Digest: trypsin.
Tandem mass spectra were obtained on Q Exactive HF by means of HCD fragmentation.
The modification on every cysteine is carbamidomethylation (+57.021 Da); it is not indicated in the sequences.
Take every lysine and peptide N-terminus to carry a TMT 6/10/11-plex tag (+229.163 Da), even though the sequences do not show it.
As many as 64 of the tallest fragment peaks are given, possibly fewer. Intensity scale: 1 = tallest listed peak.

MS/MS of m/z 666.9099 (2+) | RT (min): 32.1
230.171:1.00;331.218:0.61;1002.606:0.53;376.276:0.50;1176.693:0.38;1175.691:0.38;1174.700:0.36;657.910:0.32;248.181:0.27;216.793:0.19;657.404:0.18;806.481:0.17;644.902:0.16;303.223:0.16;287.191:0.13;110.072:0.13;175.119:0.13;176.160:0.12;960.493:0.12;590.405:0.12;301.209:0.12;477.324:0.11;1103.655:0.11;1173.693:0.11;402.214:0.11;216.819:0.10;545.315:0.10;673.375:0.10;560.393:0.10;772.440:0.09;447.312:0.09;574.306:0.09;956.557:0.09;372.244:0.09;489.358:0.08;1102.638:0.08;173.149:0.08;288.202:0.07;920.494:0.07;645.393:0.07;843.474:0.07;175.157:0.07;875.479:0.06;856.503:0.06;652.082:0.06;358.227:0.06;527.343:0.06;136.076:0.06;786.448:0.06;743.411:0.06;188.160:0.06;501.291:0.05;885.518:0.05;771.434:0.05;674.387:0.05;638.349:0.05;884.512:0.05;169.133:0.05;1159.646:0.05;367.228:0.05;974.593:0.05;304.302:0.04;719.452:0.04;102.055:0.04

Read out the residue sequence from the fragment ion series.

For precursor m/z 666.9099 and charge 2+: neutral mass 1331.805 Da.

The y-ion series, read from the C-terminus, with a start of 19.018 (water plus a proton):
y1 376.276: +357.258 = K(+229.16)
y2 477.324: +101.048 = T
y3 590.405: +113.081 = L/I
y4 719.452: +129.047 = E
y5 806.481: +87.029 = S
y7 1002.606: +196.125 = a gap that could be P + V
MH+ - last y ion: 330.21 = T with the terminal +229.16

b ions in order from the N-terminus, measured from a proton (1.007):
b1 331.218: +330.211 = T with the terminal +229.16
b3 527.343: +196.125 = a gap that could be P + V
b5 743.411: +216.068 = a gap that could be D + T, or E + S
b6 856.503: +113.092 = L/I
Last b ion to whole peptide (MH+, less water): 458.30 = a gap that could be K(+229.16) + T

Reading, N- to C-terminus: T<gap 196.125>SELTK (unresolved stretches are given as masses). L stands for leucine or isoleucine, which have the same mass.

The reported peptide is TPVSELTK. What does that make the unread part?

196.125: PV, 196.121 by calculation
Its calculated mass is 1331.807 Da, and the precursor gives 1331.805.

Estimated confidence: 99%
Marked peaks: whole tag at 230.171 | b1 at 331.218 | y7 at 1002.606 | y1 at 376.276 | prec-H2O^2+ at 657.910 | y5 at 806.481 | a1 at 303.223 | y3 at 590.405 | y2 at 477.324 | b6 at 856.503 | b3 at 527.343 | b5 at 743.411 | y4 at 719.452 | imm(E) at 102.055